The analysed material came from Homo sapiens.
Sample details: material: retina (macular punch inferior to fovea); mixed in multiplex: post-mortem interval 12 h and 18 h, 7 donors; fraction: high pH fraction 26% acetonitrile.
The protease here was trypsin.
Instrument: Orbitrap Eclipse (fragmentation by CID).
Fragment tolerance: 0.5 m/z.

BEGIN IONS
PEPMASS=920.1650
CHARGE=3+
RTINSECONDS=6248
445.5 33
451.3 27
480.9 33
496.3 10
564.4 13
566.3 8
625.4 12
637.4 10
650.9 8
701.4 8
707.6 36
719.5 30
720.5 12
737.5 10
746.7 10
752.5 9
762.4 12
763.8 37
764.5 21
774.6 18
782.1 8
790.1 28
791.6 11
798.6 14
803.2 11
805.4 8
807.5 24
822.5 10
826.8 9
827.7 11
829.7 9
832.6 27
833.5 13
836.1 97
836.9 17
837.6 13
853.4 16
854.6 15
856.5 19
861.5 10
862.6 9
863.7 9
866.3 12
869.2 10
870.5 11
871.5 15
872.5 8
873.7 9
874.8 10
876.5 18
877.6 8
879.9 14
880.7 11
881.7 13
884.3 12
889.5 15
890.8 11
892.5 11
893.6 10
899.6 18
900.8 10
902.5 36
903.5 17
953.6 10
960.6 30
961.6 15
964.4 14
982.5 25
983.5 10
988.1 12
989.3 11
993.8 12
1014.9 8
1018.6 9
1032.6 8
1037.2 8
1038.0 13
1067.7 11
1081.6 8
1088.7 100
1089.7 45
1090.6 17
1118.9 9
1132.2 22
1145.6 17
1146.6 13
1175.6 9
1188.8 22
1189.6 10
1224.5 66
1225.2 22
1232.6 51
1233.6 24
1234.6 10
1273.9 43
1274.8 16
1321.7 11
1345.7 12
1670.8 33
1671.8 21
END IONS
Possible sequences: {"(+304.21)-TLTVLGAQPDLLSYEDLELAVGH": 0.99}
PTMs: a TMTpro tag on the N-terminus | Chemical formula: C118[13C]7H201N27[15N]2O40 | Calculated monoisotopic mass: 2757.4761 Da | Mass error: -1.1 ppm | Cleavages seen: 15 of 22 | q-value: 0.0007 | Protein match: MMS19 nucleotide excision repair protein homolog (MMS19, Q96T76) | Protein positions: 466-488 | Organism: Homo sapiens | Observed mass: 2757.473 Da | Cleavage: one end was not made by the enzyme
What each peak is:
1088.7  b8
836.1  y15++
1224.5  b20++
1232.6  y11
1089.7  b8 13C
1273.9  b21++
763.8  b12++
707.6  b11++
445.5  b6++
1670.8  y15
480.9  b7++
960.6  b7
719.5  b4
832.6  b5
982.5  y9
807.5  b13++
1233.6  y11 13C
1188.8  b19++
1132.2  b18++
1671.8  y15 13C
1145.6  y10
853.4  y8
961.6  b7 13C
889.5  b6 or b14++
871.5  b6-H2O
798.6  b13-H2O++
1146.6  y10 13C
833.5  b5 13C
720.5  b4 13C
1345.7  y12
625.4  y6
1067.7  b17++
983.5  y9 13C
496.3  y5
861.5  a6
953.6  b15++
872.5  b6-H2O 13C